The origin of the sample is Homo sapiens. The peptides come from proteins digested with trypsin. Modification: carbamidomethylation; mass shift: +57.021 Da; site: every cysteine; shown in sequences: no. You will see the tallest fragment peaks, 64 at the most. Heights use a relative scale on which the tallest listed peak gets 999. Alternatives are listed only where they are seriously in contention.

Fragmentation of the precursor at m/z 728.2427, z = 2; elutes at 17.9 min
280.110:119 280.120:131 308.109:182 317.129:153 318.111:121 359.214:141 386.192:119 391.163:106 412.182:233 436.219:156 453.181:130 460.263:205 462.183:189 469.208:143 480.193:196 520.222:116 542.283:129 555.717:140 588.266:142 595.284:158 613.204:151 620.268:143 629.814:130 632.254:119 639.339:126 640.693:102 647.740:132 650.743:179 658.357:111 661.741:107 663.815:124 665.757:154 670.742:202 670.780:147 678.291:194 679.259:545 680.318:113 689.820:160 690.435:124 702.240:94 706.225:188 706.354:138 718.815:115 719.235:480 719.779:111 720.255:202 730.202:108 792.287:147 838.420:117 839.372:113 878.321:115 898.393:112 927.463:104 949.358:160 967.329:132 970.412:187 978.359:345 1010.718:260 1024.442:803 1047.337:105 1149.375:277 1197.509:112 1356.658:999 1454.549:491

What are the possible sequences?
  CFTACES[+79.9663]EEDK, probability 0.99

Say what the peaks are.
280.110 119 a2
280.120 131 n/a
308.109 182 b2
317.129 153 n/a
318.111 121 n/a
359.214 141 n/a
386.192 119 n/a
391.163 106 n/a
412.182 233 n/a
436.219 156 n/a
453.181 130 n/a
460.263 205 n/a
462.183 189 b4-H2O
469.208 143 n/a
480.193 196 b4
520.222 116 y4
542.283 129 n/a
555.717 140 n/a
588.266 142 n/a
595.284 158 n/a
613.204 151 n/a
620.268 143 n/a
629.814 130 n/a
632.254 119 n/a
639.339 126 n/a
640.693 102 n/a
647.740 132 n/a
650.743 179 n/a
658.357 111 n/a
661.741 107 n/a
663.815 124 n/a
665.757 154 n/a
670.742 202 n/a
670.780 147 n/a
678.291 194 n/a
679.259 545 precursor-H3PO4++
680.318 113 n/a
689.820 160 n/a
690.435 124 n/a
702.240 94 n/a
706.225 188 n/a
706.354 138 n/a
718.815 115 n/a
719.235 480 precursor-H2O++
719.779 111 n/a
720.255 202 n/a
730.202 108 n/a
792.287 147 n/a
838.420 117 n/a
839.372 113 n/a
878.321 115 y7-H3PO4
898.393 112 n/a
927.463 104 n/a
949.358 160 y8-H3PO4
967.329 132 b8-H3PO4
970.412 187 n/a
978.359 345 n/a
1010.718 260 n/a
1024.442 803 n/a
1047.337 105 y8
1149.375 277 n/a
1197.509 112 n/a
1356.658 999 n/a
1454.549 491 n/a

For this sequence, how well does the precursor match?
Error in ppm: -1.6 (calculated m/z 728.2438).

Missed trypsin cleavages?
None present.

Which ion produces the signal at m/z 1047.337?
The peak at m/z 1047.337 is assigned to y8, which represents the last 8 residues (ACESEEDK), charge 1+.

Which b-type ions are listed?
b2 and b4.